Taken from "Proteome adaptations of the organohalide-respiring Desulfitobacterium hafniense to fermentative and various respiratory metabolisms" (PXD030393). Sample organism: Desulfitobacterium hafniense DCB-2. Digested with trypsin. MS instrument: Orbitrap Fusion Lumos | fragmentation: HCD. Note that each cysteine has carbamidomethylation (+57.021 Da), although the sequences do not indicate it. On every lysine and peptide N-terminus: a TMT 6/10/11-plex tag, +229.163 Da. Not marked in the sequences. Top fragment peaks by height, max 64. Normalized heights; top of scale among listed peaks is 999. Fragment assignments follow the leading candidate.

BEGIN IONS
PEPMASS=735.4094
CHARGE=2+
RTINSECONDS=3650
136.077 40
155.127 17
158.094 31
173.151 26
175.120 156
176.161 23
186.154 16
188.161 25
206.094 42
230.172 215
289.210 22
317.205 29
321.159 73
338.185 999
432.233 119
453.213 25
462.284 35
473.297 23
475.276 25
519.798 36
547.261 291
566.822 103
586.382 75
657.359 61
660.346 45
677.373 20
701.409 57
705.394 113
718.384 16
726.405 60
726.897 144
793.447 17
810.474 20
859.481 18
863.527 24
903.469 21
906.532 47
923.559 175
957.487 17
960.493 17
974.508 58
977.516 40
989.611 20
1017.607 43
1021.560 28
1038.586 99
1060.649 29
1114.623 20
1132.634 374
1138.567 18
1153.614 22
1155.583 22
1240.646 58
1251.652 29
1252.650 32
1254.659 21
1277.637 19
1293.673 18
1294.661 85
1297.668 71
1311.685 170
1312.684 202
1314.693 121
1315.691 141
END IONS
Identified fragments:
175.120  y1+ +R
338.185  y2+ +Y
453.213  y3+ +D
810.474  y4+ +K
923.559  y5+ +I
462.284  y5++
1038.586  y6+ +D
519.798  y6++
1153.614  y7+ +D
317.205  b1+ +S
432.233  b2+ +D
547.261  b3+ +D
660.346  b4+ +I
1017.607  b5+ +K
1132.634  b6+ +D
566.822  b6++
158.094  y1-NH3+
321.159  y2-NH3+
793.447  y4-NH3+
906.532  y5-NH3+
1021.560  y6-NH3+
1114.623  b6-H2O+
289.210  a1+
989.611  a5+
726.405  parent-H2O++
726.897  parent-NH3++
473.297  internal KD
586.382  internal DIK
701.409  internal DDIK
136.077  imm(Y)
230.172  cleaved tag
What it could be:
#1 SDDIKDYR - 99%
PTMs: only the fixed ones
Error: +7.8 ppm
Bond coverage: 7 of 7
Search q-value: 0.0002
Neutral mass: 1468.804 Da